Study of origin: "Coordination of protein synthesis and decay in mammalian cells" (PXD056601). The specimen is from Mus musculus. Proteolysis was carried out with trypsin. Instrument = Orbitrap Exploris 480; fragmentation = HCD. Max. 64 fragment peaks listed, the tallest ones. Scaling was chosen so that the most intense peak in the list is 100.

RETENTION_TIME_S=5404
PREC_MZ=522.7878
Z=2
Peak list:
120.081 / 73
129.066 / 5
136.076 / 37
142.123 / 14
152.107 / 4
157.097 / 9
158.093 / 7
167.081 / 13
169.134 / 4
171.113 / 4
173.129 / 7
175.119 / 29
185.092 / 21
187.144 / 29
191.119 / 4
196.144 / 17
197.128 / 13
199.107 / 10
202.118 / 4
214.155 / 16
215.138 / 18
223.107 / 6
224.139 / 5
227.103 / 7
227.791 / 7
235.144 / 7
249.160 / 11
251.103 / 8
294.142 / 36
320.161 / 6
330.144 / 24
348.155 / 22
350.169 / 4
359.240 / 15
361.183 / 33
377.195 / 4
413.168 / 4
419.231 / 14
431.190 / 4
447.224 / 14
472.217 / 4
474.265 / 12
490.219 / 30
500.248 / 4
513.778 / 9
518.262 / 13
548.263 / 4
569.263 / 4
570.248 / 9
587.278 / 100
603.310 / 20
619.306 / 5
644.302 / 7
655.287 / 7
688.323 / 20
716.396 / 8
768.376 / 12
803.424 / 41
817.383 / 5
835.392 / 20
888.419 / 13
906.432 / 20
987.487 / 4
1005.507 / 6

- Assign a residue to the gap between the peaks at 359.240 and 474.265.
  The spacing of 115.025 matches aspartate (D), whose residue mass is 115.027.

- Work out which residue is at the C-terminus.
  It is arginine (R).

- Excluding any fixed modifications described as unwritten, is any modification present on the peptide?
  The answer is no.

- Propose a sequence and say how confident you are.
  QISLEDALR (confidence 99%)

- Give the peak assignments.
  158.093  y1-NH3
175.119  y1
214.155  a2
224.139  b2-H2O
359.240  y3
474.265  y4
513.778  precursor-H2O++
603.310  y5
716.396  y6
803.424  y7
Likely co-fragmented peptide: ITPSYVAFTPEGER (3+, m/z 522.93): b2 215.138, y3 361.183, y5 587.278, y6 688.323, y7 835.392, y8 906.432